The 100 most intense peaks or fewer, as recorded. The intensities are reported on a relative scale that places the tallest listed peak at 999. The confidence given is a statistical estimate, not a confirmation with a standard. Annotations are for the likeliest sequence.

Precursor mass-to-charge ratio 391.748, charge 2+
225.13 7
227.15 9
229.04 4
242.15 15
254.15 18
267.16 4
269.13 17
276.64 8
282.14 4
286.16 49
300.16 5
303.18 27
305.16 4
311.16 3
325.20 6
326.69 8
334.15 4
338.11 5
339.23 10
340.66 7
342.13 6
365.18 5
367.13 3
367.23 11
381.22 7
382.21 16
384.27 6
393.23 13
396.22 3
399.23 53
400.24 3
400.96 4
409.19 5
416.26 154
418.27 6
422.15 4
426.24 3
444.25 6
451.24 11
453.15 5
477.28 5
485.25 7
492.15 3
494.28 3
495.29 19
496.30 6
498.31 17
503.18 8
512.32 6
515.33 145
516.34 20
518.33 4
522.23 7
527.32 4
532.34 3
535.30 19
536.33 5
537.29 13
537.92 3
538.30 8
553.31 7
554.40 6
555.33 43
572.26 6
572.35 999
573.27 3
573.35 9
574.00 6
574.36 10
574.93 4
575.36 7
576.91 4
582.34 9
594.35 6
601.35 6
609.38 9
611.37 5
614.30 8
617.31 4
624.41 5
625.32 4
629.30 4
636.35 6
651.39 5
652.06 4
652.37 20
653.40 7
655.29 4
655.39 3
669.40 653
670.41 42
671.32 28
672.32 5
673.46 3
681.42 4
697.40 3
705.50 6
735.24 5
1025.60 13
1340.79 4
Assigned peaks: 303.18 y2+, 326.69 y6-NH3++, 367.23 b4+, 399.23 y3-NH3+, 400.24 y3-NH3+ 13C, 416.26 y3+, 495.29 internal PGVLQ, 496.30 internal PGVLQ 13C, 498.31 y4-NH3+, 515.33 y4+, 516.34 y4+ 13C, 555.33 y5-NH3+, 572.35 y5+, 573.35 y5+ 13C, 652.37 y6-NH3+, 669.40 y6+, 670.41 y6+ 13C
Leading candidate: LPGVLQR [0.50] / IPGVLQR [0.50]
Neutral mass: 781.481 Da

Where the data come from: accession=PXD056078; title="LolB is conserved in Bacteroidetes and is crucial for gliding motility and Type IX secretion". Origin (species): Flavobacterium johnsoniae. Membranes pelleted by ultracentrifugation, inner membrane solubilized with N-lauroylsarcosine; FASP trypsin digestion; nanoElute2 60 min gradient, C18 25 cm column; timsTOF Pro PASEF; PEAKS label-free quantification. Peptides were generated by digestion with trypsin. Data acquired on timsTOF Pro.